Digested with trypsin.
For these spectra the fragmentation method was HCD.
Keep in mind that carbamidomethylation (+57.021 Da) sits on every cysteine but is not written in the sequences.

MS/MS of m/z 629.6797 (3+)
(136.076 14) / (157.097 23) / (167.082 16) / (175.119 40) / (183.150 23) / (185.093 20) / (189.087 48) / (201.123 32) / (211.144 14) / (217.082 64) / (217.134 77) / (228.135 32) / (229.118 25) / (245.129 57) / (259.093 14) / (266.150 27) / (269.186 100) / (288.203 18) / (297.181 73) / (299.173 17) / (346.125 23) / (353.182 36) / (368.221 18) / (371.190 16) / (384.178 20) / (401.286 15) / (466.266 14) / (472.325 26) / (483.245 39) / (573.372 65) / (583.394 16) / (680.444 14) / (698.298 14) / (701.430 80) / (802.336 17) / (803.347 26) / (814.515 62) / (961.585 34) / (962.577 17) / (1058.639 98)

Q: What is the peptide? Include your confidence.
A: SEEPSVSIPFLQTALLR, 99%

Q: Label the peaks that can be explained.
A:
175.119,y1 +R
288.203,y2 +L
401.286,y3 +L
472.325,y4 +A
573.372,y5 +T
701.430,y6 +Q
814.515,y7 +L
961.585,y8 +F
1058.639,y9 +P
217.082,b2 +SE
346.125,b3 +E
698.298,b7-H2O
189.087,a2
157.097,PS-CO internal
167.082,PS-H2O internal
183.150,IP-CO internal
185.093,PS internal
201.123,SI internal
211.144,IP internal
217.134,PF-CO internal
245.129,PF internal
259.093,EE internal
371.190,PSVS internal

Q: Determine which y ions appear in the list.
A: y1, y2, y3, y4, y5, y6, y7, y8 and y9.